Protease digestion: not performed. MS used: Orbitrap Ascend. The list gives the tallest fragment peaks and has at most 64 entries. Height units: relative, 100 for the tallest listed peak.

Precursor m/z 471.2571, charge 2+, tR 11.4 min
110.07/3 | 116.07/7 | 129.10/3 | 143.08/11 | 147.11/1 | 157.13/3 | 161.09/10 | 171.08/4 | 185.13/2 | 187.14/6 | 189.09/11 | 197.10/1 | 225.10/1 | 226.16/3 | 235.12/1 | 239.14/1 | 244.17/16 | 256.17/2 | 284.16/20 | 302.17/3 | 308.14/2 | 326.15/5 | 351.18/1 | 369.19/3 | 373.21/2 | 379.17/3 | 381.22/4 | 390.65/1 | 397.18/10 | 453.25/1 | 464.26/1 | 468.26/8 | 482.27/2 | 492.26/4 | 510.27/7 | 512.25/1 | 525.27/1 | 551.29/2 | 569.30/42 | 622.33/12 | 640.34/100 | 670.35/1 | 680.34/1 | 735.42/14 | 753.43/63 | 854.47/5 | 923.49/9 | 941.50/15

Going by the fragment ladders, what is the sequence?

The precursor sits at m/z 471.2571 with charge 2+, so the neutral mass is 940.500 Da.

y series, C-terminal end first, starting from the mass of water plus a proton (19.018):
y1 147.11: +128.09 = K
y2 244.17: +97.06 = P
y3 381.22: +137.05 = H
y4 468.26: +87.04 = S
y5 569.30: +101.04 = T
y6 640.34: +71.04 = A
y7 753.43: +113.09 = L/I
y8 854.47: +101.04 = T
Step from the last y ion to MH+: 87.04 = S

b series from the N-terminal end, starting value H+ (1.007):
b2 189.09: +188.08 = a gap (could be S + T, in either order)
b3 302.17: +113.08 = L/I
b4 373.21: +71.04 = A

The spectrum is assigned to STIATSHPK, calculated mass 940.498 Da. Telling L from I takes more than these masses.

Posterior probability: 99%
Fragment ions: 640.34 y6 | 753.43 y7 | 569.30 y5 | 284.16 b3-H2O | 244.17 y2 | 735.42 y7-H2O | 622.33 y6-H2O | 189.09 b2 | 161.09 a2 | 397.18 int(ATSH) | 468.26 y4 | 854.47 y8 | 326.15 int(TSH) | 381.22 y3 | 171.08 b2-H2O | 226.16 y2-H2O | 110.07 imm. H | 129.10 y1-H2O | 157.13 int(IA-CO) | 302.17 b3 | 185.13 int(IA) | 373.21 b4 | 308.14 int(TSH-H2O) | 551.29 y5-H2O | 235.12 int(HP) | 680.34 b7-H2O | 147.11 y1 | 225.10 int(SH) | 197.10 int(SH-CO)